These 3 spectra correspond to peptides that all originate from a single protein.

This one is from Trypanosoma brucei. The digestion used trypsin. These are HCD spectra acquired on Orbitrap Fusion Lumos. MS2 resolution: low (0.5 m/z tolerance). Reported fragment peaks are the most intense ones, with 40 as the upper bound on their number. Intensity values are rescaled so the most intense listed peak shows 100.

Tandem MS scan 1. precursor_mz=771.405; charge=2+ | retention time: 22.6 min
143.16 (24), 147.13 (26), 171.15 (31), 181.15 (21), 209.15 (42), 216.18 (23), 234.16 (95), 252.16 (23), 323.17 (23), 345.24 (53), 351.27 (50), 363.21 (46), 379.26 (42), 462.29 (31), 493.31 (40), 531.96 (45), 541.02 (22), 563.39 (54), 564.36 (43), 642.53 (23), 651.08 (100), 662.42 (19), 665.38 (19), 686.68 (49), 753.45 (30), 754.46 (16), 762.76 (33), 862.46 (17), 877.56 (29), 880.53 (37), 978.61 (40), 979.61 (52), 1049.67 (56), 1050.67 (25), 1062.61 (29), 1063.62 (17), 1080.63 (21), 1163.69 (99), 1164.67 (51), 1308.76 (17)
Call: AVAHNATSQVTVESK (very high, 99%)
Ion assignments:
143.16  a2
147.13  y1
171.15  b2
216.18  y2-H2O
234.16  y2
345.24  y3-H2O
351.27  a4
363.21  y3
379.26  b4
462.29  y4
493.31  b5
541.02  b11(2+)
563.39  y5
651.08  y12(2+)
662.42  y6
665.38  b7
686.68  y13(2+)
762.76  p-H2O(2+)
862.46  b9-H2O
877.56  y8
880.53  b9
978.61  y9
979.61  b10
1049.67  y10
1050.67  y10+i
1062.61  b11-H2O
1080.63  b11
1163.69  y11
1164.67  y11+i
1308.76  b13

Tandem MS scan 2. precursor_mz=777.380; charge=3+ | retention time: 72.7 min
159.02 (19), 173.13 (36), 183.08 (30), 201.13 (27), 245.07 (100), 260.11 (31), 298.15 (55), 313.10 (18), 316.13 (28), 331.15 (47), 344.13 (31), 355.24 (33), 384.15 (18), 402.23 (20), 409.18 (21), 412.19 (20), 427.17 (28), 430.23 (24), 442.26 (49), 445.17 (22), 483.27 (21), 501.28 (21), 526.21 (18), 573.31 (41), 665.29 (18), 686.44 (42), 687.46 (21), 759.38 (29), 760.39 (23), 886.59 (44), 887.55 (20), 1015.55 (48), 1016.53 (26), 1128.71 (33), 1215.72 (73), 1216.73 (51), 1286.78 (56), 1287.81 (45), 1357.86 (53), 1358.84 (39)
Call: EADEVASGDVAASLESLLMSHAK (very high, 99%)
Ion assignments:
173.13  a2
201.13  b2
298.15  b3-H2O
316.13  b3
355.24  y3
427.17  b4-H2O
442.26  y4
445.17  b4
526.21  b5-H2O
573.31  y5
686.44  y6
687.46  y6+i
759.38  b8
886.59  y8
887.55  y8+i
1015.55  y9
1016.53  y9+i
1128.71  y10
1215.72  y11
1216.73  y11+i
1286.78  y12
1287.81  y12+i
1357.86  y13
1358.84  y13+i

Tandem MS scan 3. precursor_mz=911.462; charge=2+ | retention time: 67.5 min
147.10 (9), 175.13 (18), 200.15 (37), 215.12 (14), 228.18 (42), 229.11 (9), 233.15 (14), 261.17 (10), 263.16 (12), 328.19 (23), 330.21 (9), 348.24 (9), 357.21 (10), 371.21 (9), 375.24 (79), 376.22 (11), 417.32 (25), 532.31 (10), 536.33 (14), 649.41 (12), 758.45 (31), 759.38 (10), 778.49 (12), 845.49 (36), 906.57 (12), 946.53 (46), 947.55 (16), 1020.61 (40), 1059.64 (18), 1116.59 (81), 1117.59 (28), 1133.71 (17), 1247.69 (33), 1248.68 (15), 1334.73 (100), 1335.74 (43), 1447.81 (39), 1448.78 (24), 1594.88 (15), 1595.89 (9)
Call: NLFISMGLTSPEDLER (very high, 99%)
Ion assignments:
175.13  y1
200.15  a2
228.18  b2
357.21  b3-H2O
375.24  b3
376.22  b3+i
417.32  y3
532.31  y4
758.45  y6
759.38  y6+i
845.49  y7
946.53  y8
947.55  y8+i
1059.64  y9
1116.59  y10
1117.59  y10+i
1133.71  a11
1247.69  y11
1248.68  y11+i
1334.73  y12
1335.74  y12+i
1447.81  y13
1448.78  y13+i
1594.88  y14
1595.89  y14+i

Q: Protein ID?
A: REH2 DRSM domain-containing protein (Tb03.26J7.370, Q580M1).